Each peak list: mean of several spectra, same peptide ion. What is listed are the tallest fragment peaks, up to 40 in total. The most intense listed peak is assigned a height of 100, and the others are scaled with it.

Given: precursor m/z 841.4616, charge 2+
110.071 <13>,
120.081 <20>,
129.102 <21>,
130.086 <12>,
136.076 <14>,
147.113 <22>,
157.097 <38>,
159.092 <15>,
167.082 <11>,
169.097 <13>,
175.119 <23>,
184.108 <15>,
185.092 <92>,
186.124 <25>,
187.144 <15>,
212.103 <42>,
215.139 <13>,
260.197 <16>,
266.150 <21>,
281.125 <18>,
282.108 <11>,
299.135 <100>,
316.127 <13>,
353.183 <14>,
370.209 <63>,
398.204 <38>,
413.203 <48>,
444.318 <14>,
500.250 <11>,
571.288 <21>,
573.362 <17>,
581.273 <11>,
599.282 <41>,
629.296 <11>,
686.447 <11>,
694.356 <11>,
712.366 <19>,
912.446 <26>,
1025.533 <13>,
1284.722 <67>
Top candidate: SPNVPSVEWIEALLK
Probability: 0.99
Modified residues: none; Monoisotopic mass: 1680.9087 Da; Explained intensity: 74%; Backbone bonds with an ion: 8 of 14; Protein: 5-methyltetrahydropteroyltriglutamate--homocysteine methyltransferase (metE, P25665); Location: 695-709
Explained peaks:
129.102	y(1)-H2O
130.086	y(1)-NH3
147.113	y(1)
157.097	a(2)
159.092	W immonium
167.082	b(2)-H2O
184.108	internal-PN-CO
185.092	b(2)
212.103	internal-PN
260.197	y(2)
281.125	b(3)-H2O
282.108	b(3)-NH3
299.135	b(3)
316.127	internal-EW
370.209	a(4)
398.204	b(4)
413.203	internal-PSVE
444.318	y(4)
500.250	internal-WIEA
573.362	y(5)
599.282	internal-PSVEW
686.447	y(6)
712.366	internal-PSVEWI
1284.722	y(11)

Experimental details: Species sampled: Escherichia coli. Frag. method: HCD.